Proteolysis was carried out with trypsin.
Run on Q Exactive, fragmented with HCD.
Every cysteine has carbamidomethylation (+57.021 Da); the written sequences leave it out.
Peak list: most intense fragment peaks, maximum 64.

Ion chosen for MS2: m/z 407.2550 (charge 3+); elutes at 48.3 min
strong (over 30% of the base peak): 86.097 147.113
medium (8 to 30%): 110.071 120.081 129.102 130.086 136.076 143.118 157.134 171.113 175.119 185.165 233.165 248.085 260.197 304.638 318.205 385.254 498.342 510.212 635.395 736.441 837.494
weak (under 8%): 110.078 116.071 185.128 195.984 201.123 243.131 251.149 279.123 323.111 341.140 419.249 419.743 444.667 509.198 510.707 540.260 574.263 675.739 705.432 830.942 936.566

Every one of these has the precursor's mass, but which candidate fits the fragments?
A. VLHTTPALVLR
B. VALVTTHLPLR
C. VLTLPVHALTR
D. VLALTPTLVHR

VALVTTHLPLR, listed as B. Matches among the b and y ions: 2 for A, 10 for B, 1 for C and 2 for D.

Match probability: 99%
Labelled peaks:
175.119,y(1)
385.254,y(3)
498.342,y(4)
635.395,y(5)
318.205,y(5) 2+
736.441,y(6)
837.494,y(7)
419.249,y(7) 2+
936.566,y(8)
171.113,b(2)
143.118,a(2)
157.134,int AL-CO
185.128,int AL
201.123,int VT
251.149,int HL
86.097,imm. L/I
110.071,imm. H